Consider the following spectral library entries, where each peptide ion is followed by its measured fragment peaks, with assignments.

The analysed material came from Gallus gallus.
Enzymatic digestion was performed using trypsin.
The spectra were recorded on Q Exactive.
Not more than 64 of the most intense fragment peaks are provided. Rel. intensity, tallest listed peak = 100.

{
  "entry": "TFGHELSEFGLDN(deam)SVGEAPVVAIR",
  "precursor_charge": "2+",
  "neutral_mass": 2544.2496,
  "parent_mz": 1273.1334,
  "mass": [104.054, 110.072, 114.141, 120.081, 138.055, 167.092, 168.058, 175.119, 195.087, 204.087, 267.110, 288.204, 324.130, 345.368, 359.241, 443.203, 458.311, 480.731, 544.251, 572.248, 577.708, 654.432, 657.324, 667.318, 685.333, 725.463, 754.350, 772.364, 901.399, 911.530, 1048.466, 1097.628, 1148.565, 1212.646, 1263.606, 1497.794, 1644.826, 1773.873, 1860.895, 1973.976],
  "int": [9, 53, 13, 11, 29, 27, 10, 46, 20, 21, 16, 12, 22, 11, 22, 62, 20, 12, 30, 100, 14, 77, 13, 25, 82, 42, 23, 29, 48, 53, 41, 68, 35, 59, 67, 96, 78, 75, 91, 64],
  "ann": ["", "immonium H", "", "immonium F", "", "int GH-CO", "", "y1", "int GH", "", "int HE", "y2", "int GHE", "", "y3", "b4", "y4", "", "a5", "b5", "", "y6", "", "b12(2+)", "b6", "y7", "b7-H2O", "b7", "b8", "y9", "b9", "y11", "", "y12", "", "y15", "", "y17", "", ""]
}
Estimated confidence: 0.99

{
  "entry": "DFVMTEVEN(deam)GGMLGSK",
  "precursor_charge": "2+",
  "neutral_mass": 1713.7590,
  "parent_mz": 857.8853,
  "mass": [101.071, 102.051, 104.053, 110.072, 120.081, 130.059, 136.076, 147.098, 155.082, 159.086, 167.081, 171.113, 175.119, 183.091, 185.091, 199.138, 201.116, 203.113, 205.098, 212.101, 215.111, 226.102, 229.116, 231.105, 235.108, 244.092, 254.115, 261.117, 263.104, 272.124, 286.139, 288.081, 291.166, 311.136, 314.152, 317.150, 323.133, 332.166, 341.146, 358.173, 362.172, 376.171, 399.187, 404.253, 443.194, 465.210, 471.245, 480.219, 584.314, 614.845, 649.337, 764.361, 875.395, 893.404, 896.415, 992.471, 1084.532, 1121.502, 1222.560, 1228.672, 1247.593, 1330.643, 1353.610, 1360.692],
  "int": [19, 5, 9, 24, 34, 10, 24, 27, 6, 10, 4, 5, 14, 14, 5, 12, 25, 13, 8, 42, 10, 9, 15, 16, 70, 9, 7, 26, 100, 10, 21, 10, 21, 8, 4, 4, 4, 4, 31, 65, 47, 11, 4, 18, 4, 5, 6, 7, 10, 40, 33, 17, 11, 37, 9, 39, 12, 25, 41, 33, 23, 12, 36, 23],
  "ann": ["", "", "immonium M", "", "immonium F", "", "", "", "", "", "", "int LG", "", "", "", "", "", "", "", "", "", "", "int EV", "", "a2", "", "", "", "b2", "", "", "", "y3", "", "int VMT-H2O", "", "", "int VMT", "", "", "b3", "", "", "y4", "", "", "", "", "", "", "y7", "y8", "y9-H2O", "y9", "", "y10", "", "y11", "y12", "", "", "", "y13", ""]
}
Estimated confidence: 0.99

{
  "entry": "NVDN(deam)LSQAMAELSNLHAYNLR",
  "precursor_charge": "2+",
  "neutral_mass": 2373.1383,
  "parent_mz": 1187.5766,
  "mass": [101.072, 110.072, 120.081, 124.986, 127.039, 136.076, 138.056, 141.158, 169.097, 175.119, 186.119, 197.090, 200.103, 204.088, 212.104, 214.119, 216.096, 246.002, 282.184, 288.205, 312.119, 329.146, 344.147, 402.249, 444.172, 529.267, 557.261, 565.312, 636.346, 773.404, 843.391, 1000.534, 1087.562, 1179.061, 1200.653, 1329.693, 1400.726, 1531.767, 1602.806, 1730.837, 1817.909],
  "int": [6, 17, 11, 5, 5, 6, 13, 10, 5, 35, 45, 4, 7, 14, 4, 38, 7, 5, 5, 11, 6, 8, 7, 22, 31, 15, 21, 31, 55, 53, 29, 20, 64, 36, 50, 56, 100, 87, 78, 24, 57],
  "ann": ["immonium Q", "immonium H", "", "", "", "immonium Y", "", "", "", "y1", "", "b2-NH3", "int QA", "", "", "b2", "int SQ", "", "", "y2", "b3-NH3", "b3", "int DN(deam)L", "y3", "b4", "", "b5", "y4", "y5", "y6", "b8", "y8", "y9", "precursor-NH3(2+)", "y10", "y11", "y12", "y13", "y14", "", "y16"]
}
Estimated confidence: 0.98

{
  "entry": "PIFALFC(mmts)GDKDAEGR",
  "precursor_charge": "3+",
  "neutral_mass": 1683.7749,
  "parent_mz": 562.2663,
  "mass": [104.053, 110.072, 112.087, 120.081, 122.002, 129.100, 130.084, 136.076, 141.083, 143.110, 147.113, 155.117, 157.132, 159.090, 171.111, 173.125, 175.119, 183.147, 185.132, 187.145, 191.111, 193.097, 197.128, 199.126, 201.123, 207.113, 211.144, 215.128, 219.133, 227.116, 229.118, 233.165, 235.109, 245.126, 247.127, 261.160, 268.162, 318.181, 328.188, 332.197, 339.241, 358.205, 362.171, 432.221, 498.699, 530.329, 547.247, 572.232, 628.772, 631.336, 649.324, 664.289, 675.344, 737.823, 847.390, 879.456, 910.502, 996.385, 1071.529, 1080.495, 1143.455, 1200.576, 1297.628],
  "int": [2, 9, 3, 100, 2, 23, 12, 15, 3, 25, 10, 4, 49, 5, 9, 28, 16, 60, 21, 2, 9, 3, 4, 11, 13, 4, 20, 5, 46, 12, 5, 14, 3, 22, 19, 11, 7, 7, 3, 17, 4, 12, 5, 15, 12, 6, 9, 18, 11, 5, 32, 13, 13, 12, 16, 26, 21, 27, 8, 15, 20, 6, 11],
  "ann": ["", "", "immonium R-NH3", "immonium F", "", "", "", "", "", "", "", "", "", "", "", "", "y1", "a2", "", "", "", "", "", "", "", "", "b2", "", "", "", "", "", "", "", "", "", "", "", "", "int IFA", "", "", "", "y4", "y9(2+)", "", "y5", "y10(2+)", "y11(2+)", "", "", "y12(2+)", "y6", "y13(2+)", "y8", "", "", "y9", "", "", "y10", "", ""]
}
Estimated confidence: 0.99

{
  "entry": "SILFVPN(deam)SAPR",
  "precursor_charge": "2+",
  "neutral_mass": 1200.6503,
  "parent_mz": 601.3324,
  "mass": [102.054, 104.053, 110.072, 112.088, 120.081, 129.096, 130.083, 136.076, 141.102, 143.110, 147.113, 155.095, 157.132, 159.092, 169.104, 171.094, 173.127, 175.118, 183.113, 185.143, 187.068, 199.172, 201.122, 204.135, 217.122, 219.151, 221.128, 223.108, 227.157, 233.165, 240.098, 242.148, 246.156, 249.123, 255.146, 261.160, 263.113, 270.144, 272.173, 284.171, 286.140, 314.207, 316.159, 321.665, 374.241, 376.188, 430.241, 433.285, 441.771, 454.274, 461.275, 504.252, 551.333, 642.321, 658.316, 741.389, 888.456, 1001.545],
  "int": [7, 9, 34, 4, 70, 31, 10, 31, 4, 12, 13, 7, 8, 7, 10, 27, 62, 18, 4, 20, 3, 22, 78, 4, 11, 5, 10, 8, 12, 22, 4, 8, 6, 5, 13, 28, 8, 4, 6, 7, 6, 35, 4, 11, 5, 3, 44, 4, 4, 4, 5, 4, 32, 100, 9, 29, 41, 24],
  "ann": ["", "", "", "immonium R-NH3", "immonium F", "", "", "", "", "", "", "", "", "", "", "", "a2", "y1", "b2-H2O", "", "", "", "b2", "", "", "", "", "", "", "int LF-CO", "", "", "", "", "y2-NH3", "int LF", "", "", "y2", "", "", "b3", "", "y6(2+)", "int ILF", "", "y4", "", "", "", "b4", "", "", "y6", "", "y7", "y8", "y9"]
}
Estimated confidence: 0.99